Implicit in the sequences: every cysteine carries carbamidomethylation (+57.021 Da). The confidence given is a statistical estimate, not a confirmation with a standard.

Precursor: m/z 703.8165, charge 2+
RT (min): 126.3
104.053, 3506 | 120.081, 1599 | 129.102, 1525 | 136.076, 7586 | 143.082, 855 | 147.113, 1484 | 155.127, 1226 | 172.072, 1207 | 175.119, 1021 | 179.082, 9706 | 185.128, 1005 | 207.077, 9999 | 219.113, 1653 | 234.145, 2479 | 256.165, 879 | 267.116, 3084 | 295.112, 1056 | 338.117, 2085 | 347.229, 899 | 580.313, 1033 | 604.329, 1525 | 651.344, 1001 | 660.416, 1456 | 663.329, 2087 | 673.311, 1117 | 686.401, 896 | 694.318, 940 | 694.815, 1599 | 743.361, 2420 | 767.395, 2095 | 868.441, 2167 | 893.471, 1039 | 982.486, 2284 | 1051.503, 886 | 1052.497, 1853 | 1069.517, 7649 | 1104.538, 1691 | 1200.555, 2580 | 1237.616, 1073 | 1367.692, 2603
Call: (carb)-YMSNTYEQLSK, probability 0.99
Intensity explained: 67%; Bond coverage: 9 of 10; Taxon: Homo sapiens; Measured neutral mass: 1405.618 Da
Peak annotations: y1 +K 147.113; y2 +S 234.145; y3 +L 347.229; y5 +EQ 604.329; y6 +Y 767.395; y7 +T 868.441; y8 +N 982.486; y9 +S 1069.517; y10 +M 1200.555; b1 +(carb)-Y 207.077; b2 +M 338.117; y1-H2O 129.102; y9-H2O 1051.503; y9-NH3 1052.497; a1 179.082; precursor-H2O²⁺ 694.815; imm. M 104.053; imm. Y 136.076

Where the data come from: Species: Homo sapiens. enzyme=trypsin. Fragmentation technique: HCD.